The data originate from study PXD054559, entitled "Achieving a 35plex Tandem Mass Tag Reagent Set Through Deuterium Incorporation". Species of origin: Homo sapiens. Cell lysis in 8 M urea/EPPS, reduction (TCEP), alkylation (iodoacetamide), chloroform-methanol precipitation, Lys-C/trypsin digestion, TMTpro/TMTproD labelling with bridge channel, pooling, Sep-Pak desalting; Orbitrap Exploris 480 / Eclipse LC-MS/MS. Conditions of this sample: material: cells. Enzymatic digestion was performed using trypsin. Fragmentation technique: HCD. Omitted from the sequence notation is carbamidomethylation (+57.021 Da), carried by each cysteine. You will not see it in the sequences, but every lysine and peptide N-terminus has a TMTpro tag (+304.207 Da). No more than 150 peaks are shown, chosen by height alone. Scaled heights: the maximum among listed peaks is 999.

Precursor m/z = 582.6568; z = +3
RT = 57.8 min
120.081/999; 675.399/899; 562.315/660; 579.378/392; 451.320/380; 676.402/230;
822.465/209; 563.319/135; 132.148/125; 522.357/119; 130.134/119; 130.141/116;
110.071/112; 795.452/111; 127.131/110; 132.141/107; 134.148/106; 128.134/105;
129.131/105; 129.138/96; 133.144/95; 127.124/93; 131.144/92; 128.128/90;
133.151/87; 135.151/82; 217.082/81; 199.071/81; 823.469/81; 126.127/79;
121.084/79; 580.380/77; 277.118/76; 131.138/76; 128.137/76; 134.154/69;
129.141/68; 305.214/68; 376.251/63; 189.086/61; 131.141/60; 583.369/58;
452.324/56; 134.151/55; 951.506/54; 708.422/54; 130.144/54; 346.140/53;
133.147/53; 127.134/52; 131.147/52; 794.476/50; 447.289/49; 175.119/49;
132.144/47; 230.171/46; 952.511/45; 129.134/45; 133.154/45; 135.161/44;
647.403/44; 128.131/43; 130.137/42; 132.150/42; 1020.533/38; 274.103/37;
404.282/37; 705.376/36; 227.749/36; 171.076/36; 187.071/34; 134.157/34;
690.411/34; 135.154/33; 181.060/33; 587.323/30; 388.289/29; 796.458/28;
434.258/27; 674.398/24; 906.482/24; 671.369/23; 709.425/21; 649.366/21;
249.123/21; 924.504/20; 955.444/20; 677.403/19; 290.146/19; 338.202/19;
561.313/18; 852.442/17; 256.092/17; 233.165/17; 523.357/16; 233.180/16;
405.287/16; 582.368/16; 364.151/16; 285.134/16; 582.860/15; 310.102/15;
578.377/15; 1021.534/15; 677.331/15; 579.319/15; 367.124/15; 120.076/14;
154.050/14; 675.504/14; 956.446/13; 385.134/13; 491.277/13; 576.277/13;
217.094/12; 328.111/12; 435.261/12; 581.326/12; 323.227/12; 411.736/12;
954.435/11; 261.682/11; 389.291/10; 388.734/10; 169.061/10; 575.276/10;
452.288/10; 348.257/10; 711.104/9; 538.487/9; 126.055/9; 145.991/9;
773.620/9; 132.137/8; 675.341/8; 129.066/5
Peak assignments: 451.320 y(1) +K, 522.357 y(2) +A, 261.682 y(2) 2+, 579.378 y(3) +G, 708.422 y(4) +E, 795.452 y(5) +S, 924.504 y(6) +E, 376.251 b(1) +A, 447.289 b(2) +A, 562.315 b(3) +D, 675.399 b(4) +L, 822.465 b(5) +F, 951.506 b(6) +E, 690.411 y(4)-H2O, 906.482 y(6)-H2O, 1020.533 b(7)-H2O, 348.257 a(1), 647.403 a(4), 794.476 a(5), 129.066 internal GA, 187.071 internal AD, 189.086 internal ES-CO, 199.071 internal ES-H2O, 217.082 internal ES, 249.123 internal FE-CO, 256.092 internal SEG-H2O, 274.103 internal SEG, 277.118 internal FE, 346.140 internal FES-H2O, 364.151 internal FES, 120.081 imm F, 305.214 intact tag, 126.127 tag reporter, 127.124 tag reporter, 127.131 tag reporter, 127.134 tag reporter, 128.128 tag reporter, 128.131 tag reporter, 128.134 tag reporter, 128.137 tag reporter, 129.131 tag reporter, 129.134 tag reporter, 129.138 tag reporter, 129.141 tag reporter, 130.134 tag reporter, 130.137 tag reporter, 130.141 tag reporter, 130.144 tag reporter, 131.138 tag reporter, 131.141 tag reporter, 131.144 tag reporter, 131.147 tag reporter, 132.137 tag reporter, 132.141 tag reporter, 132.144 tag reporter, 132.148 tag reporter, 132.150 tag reporter, 133.144 tag reporter, 133.147 tag reporter, 133.151 tag reporter, 133.154 tag reporter, 134.148 tag reporter, 134.151 tag reporter, 134.154 tag reporter, 134.157 tag reporter, 135.151 tag reporter, 135.154 tag reporter, 135.161 tag reporter, 121.084 imm F isotope, 452.324 y(1) isotope, 523.357 y(2) isotope, 563.319 b(3) isotope, 580.380 y(3) isotope, 676.402 b(4) isotope, 677.403 b(4) 2nd isotope, 709.425 y(4) isotope, 796.458 y(5) isotope, 823.469 b(5) isotope, 952.511 b(6) isotope, 1021.534 b(7)-H2O isotope
Peptide: AADLFESEGAK (very strong)
Modifications: only the fixed ones
Intensity explained: 88%
Bonds covered: 10 of 10
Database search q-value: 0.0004
Protein match: Glutamyl-tRNA(Gln) amidotransferase subunit A, mitochondrial (QRSL1, Q9H0R6)
Protein positions: 301-311
Neutral mass: 1744.949 Da
Residues whose order the peaks leave open: none